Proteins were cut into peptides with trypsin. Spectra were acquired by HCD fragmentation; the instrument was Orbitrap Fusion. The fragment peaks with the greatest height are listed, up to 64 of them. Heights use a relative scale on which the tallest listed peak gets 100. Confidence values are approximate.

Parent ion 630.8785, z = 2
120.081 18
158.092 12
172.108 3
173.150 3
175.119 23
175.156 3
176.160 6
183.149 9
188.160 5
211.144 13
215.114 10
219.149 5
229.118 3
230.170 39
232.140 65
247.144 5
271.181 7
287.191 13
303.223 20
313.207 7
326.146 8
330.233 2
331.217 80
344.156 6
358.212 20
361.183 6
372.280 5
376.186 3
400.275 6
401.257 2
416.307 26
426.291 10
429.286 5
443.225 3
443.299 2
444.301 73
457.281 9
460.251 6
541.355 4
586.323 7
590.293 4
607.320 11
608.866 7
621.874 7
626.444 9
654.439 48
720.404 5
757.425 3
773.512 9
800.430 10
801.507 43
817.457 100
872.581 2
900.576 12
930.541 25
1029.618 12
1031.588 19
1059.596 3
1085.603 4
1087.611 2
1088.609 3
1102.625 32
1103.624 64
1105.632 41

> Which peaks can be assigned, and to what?
- 175.12: y1 +R
- 232.14: y2 +G
- 361.18: y3 +E
- 460.25: y4 +V
- 607.32: y5 +F
- 720.40: y6 +I
- 817.46: y7 +P
- 930.54: y8 +I
- 331.22: b1 +[TMT6plex]-T
- 444.30: b2 +I
- 541.36: b3 +P
- 654.44: b4 +I
- 801.51: b5 +F
- 900.58: b6 +V
- 1029.62: b7 +E
- 158.09: y1-17
- 215.11: y2-17
- 344.16: y3-17
- 443.23: y4-17
- 590.29: y5-17
- 800.43: y7-17
- 426.29: b2-18
- 303.22: a1
- 416.31: a2
- 626.44: a4
- 773.51: a5
- 872.58: a6
- 621.87: prec-18^2
- 183.15: int IP-28
- 211.14: int IP
- 219.15: int FV-28
- 229.12: int VE
- 247.14: int FV
- 358.21: int PIF
- 376.19: int FVE
- 457.28: int PIFV
- 586.32: int PIFVE
- 120.08: immonium F
- 230.17: cleaved tag

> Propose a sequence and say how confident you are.
[TMT6plex]-TIPIFVEGR
Certainty: 99%

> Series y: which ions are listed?
y1, y2, y3, y4, y5, y6, y7 and y8.

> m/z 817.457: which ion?
Assignment for m/z 817.457: y7, i.e. the last 7 residues (PIFVEGR), charge 1+.